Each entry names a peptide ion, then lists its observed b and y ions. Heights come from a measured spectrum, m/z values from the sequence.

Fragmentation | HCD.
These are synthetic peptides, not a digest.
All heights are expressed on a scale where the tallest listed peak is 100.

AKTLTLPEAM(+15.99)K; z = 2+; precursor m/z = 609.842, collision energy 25
147.113/7 [y1]
200.139/100 [b2]
294.148/6 [y2]
301.187/21 [b3]
365.185/12 [y3]
414.271/22 [b4]
494.228/2 [y4]
515.319/11 [b5]
536.789/1 [b10^2]
574.323/19 [y10^2]
591.281/99 [y5]
628.403/33 [b6]
704.365/31 [y6]
805.412/59 [y7]
854.498/12 [b8]
918.496/35 [y8]
925.535/2 [b9]
1019.544/96 [y9]
1072.571/3 [b10]

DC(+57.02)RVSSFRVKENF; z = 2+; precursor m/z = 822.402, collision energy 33
166.086/3 [y1]
276.065/5 [b2]
280.129/2 [y2]
432.166/4 [b3]
504.738/3 [b8^2]
537.267/2 [y4]
618.319/2 [b10^2]
636.335/1 [y5]
682.841/14 [b11^2]
684.873/2 [y11^2]
739.862/4 [b12^2]
764.888/100 [y12^2]
1026.537/1 [y8]
1113.569/4 [y9]
1212.637/3 [y10]

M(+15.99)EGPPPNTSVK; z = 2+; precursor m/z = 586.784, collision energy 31
147.113/11 [y1]
246.181/5 [y2]
277.085/69 [b2]
333.213/5 [y3]
334.107/39 [b3]
371.708/3 [y7^2]
420.235/27 [y8^2]
431.159/2 [b4]
434.261/5 [y4]
448.745/5 [y9^2]
645.357/29 [y6]
742.409/61 [y7]
839.462/99 [y8]
896.484/100 [y9]
1025.526/12 [y10]

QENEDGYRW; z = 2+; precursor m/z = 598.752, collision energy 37
205.097/10 [y1]
258.108/6 [b2]
361.198/19 [y2]
372.151/1 [b3]
496.707/26 [b8^2]
524.262/10 [y3]
581.283/100 [y4]
696.310/38 [y5]
825.353/18 [y6]
939.396/37 [y7]
1068.438/10 [y8]

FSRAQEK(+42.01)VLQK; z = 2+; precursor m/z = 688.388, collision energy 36
147.113/72 [y1]
275.171/22 [y2]
388.255/29 [y3]
391.209/6 [b3]
445.230/60 [b7^2]
494.764/17 [b8^2]
590.305/55 [b5]
719.347/45 [b6]
889.453/85 [b7]
988.521/100 [b8]
1101.605/55 [b9]
1229.664/22 [b10]

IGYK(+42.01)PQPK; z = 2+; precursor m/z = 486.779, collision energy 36
147.113/6 [y1]
171.113/12 [b2]
244.166/97 [y2]
320.195/5 [y5^2]
334.176/15 [b3]
372.224/4 [y3]
401.727/3 [y6^2]
469.277/100 [y4]
504.282/5 [b4]
639.382/28 [y5]
802.446/8 [y6]
859.467/52 [y7]

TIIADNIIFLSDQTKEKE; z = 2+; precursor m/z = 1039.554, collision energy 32
215.139/100 [b2]
276.155/11 [y2]
328.223/32 [b3]
399.260/13 [b4]
514.287/11 [b5]
533.293/18 [y4]
628.330/20 [b6]
634.341/12 [y5]
741.414/29 [b7]
762.399/14 [y6]
877.426/8 [y7]
964.458/47 [y8]
1077.542/42 [y9]
1224.611/60 [y10]
1337.695/62 [y11]
1564.822/11 [y13]
1679.849/16 [y14]
1750.886/13 [y15]

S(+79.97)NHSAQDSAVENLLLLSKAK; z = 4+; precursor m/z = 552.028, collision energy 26
147.113/7 [y1]
218.150/6 [y2]
273.684/6 [y5^2]
330.226/8 [y6^2]
346.245/5 [y3]
353.121/23 [b6^2]
386.768/8 [y7^2]
409.927/6 [y11^3]
410.635/36 [b7^2]
433.277/28 [y4]
454.151/14 [b8^2]
489.669/12 [b9^2]
500.332/15 [y9^2]
539.203/7 [b10^2]
546.361/36 [y5]
564.853/66 [y10^2]
603.725/17 [b11^2]
614.387/100 [y11^2]
649.906/84 [y12^2]
659.445/80 [y6]
660.746/36 [b12^2]
693.422/75 [y13^2]
705.235/15 [b6]
717.288/23 [b13^2]
750.935/93 [y14^2]
772.529/27 [y7]
820.262/10 [b7]
978.331/12 [b9]
999.656/11 [y9]
1128.699/7 [y10]